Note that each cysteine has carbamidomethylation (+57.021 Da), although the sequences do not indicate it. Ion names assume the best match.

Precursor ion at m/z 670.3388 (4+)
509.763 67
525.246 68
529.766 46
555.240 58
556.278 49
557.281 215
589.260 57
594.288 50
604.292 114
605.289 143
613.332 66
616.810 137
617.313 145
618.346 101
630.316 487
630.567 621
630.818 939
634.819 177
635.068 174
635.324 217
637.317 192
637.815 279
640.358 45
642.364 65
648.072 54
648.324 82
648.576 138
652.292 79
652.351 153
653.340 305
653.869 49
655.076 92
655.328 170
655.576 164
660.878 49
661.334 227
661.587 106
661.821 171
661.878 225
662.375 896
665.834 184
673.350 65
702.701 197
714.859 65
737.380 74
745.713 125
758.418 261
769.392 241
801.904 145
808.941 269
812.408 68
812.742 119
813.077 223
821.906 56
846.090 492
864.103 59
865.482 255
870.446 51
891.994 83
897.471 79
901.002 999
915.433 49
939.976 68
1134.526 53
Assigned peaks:
* 509.763 = y8(2+)
* 616.810 = y10(2+)
* 673.350 = y11(2+)
* 737.380 = y12(2+)
* 801.904 = y13(2+)
* 939.976 = y15(2+)
* 702.701 = y17(3+)
* 745.713 = y18(3+)
* 769.392 = y19(3+)
* 812.408 = y20(3+)
* 846.090 = y21(3+)
* 634.819 = y21(4+)
* 555.240 = b6-18
* 529.766 = b10-18(2+)
* 594.288 = b11-18(2+)
* 714.859 = b13-18(2+)
* 821.906 = b15-18(2+)
* 915.433 = b17-17(2+)
* 665.834 = parent-18(4+)
* 617.313 = y10(2+) 13C
* 635.068 = y21(4+) 13C
* 635.324 = y21(4+) 13C2
* 812.742 = y20(3+) 13C
* 813.077 = y20(3+) 13C2
Putative peptide: AATEAEARYIEQLVDADEKWEKL
P(correct): 0.99
Modifications: none
Elemental formula: C118H184N30O41
Mass error: +1.0 ppm
Matched intensity: 28%
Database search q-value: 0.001
Protein match: acetyl-CoA carboxytransferase (CHLRE_12g519100v5, A8J646)
Observed mass: 2677.326 Da

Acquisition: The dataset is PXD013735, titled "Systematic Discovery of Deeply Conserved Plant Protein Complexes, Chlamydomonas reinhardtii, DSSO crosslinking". The sample was obtained from Chlamydomonas reinhardtii. Sample details: run type: fraction series; strain: UTEX 90; material: whole-cell native extract; treatment: DSSO crosslinking (0.5 mM, 1 hour); extract: size exclusion chromatography fraction of native extract; fraction: SEC fraction 6. Proteins were digested with chymotrypsin. For these measurements the instrument was Orbitrap Fusion Lumos and fragmentation was done by CID.